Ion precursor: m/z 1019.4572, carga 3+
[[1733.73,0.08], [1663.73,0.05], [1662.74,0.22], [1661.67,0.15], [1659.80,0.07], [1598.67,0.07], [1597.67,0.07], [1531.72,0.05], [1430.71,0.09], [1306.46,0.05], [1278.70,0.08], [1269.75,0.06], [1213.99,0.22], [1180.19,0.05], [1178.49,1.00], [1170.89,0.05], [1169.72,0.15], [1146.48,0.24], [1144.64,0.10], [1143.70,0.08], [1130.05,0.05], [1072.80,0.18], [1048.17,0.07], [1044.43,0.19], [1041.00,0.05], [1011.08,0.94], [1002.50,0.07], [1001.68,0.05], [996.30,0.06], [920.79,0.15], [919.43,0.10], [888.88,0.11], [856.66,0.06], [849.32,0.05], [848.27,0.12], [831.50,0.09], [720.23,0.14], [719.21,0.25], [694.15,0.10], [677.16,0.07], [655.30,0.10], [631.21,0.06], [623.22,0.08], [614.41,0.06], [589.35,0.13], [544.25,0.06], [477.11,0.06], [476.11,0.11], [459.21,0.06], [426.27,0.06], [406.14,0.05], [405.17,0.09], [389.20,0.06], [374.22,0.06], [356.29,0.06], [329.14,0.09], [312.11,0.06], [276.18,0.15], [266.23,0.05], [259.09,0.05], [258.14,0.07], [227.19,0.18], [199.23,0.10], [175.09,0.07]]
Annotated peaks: y1 = 175.09 | y2 = 312.11 | y3 = 459.21 | y5 = 719.21 | y6 = 848.27 | y7 = 919.43 | y9²⁺ = 589.35 | y10 = 1306.46 | y13 = 1661.67 | y13²⁺ = 831.50 | y18²⁺ = 1044.43 | y19²⁺ = 1072.80 | y21²⁺ = 1178.49 | y22²⁺ = 1213.99 | b2 = 227.19 | b3 = 374.22 | b5 = 631.21 | b22²⁺ = 1169.72 | b3-H2O = 356.29 | b5-NH3 = 614.41 | a2 = 199.23 | y5 13C = 720.23 | y6 13C = 849.32
Proposed peptides:
* ILFQEAPNGPGAEAPEEEEEAEPYM(ox)HR: 0.99
Mods: oxidation on M25
Theoretical neutral mass: 3055.3505 Da
Mass error: -0.3 ppm
Share of listed intensity explained: 45%
Bond coverage: 15 of 26
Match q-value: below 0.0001
From protein: Serine/threonine-protein kinase TAO2 (TAOK2, Q9UL54)
Protein positions: 315-341
Taxon: Homo sapiens
Neutral mass: 3055.350 Da
Stretches of unproven order: Q4-E5, P7-N8, P10-A14, P15-E17, P23-Y24

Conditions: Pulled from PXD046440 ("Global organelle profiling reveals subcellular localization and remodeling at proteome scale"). Organisms in this study: Homo sapiens and Human coronavirus OC43. Experimental condition: strain: HEK293; material: cells. Enzyme: trypsin. Which instrument and fragmentation? Orbitrap Fusion Lumos and HCD. Expect fragment mass errors of up to 0.5 m/z.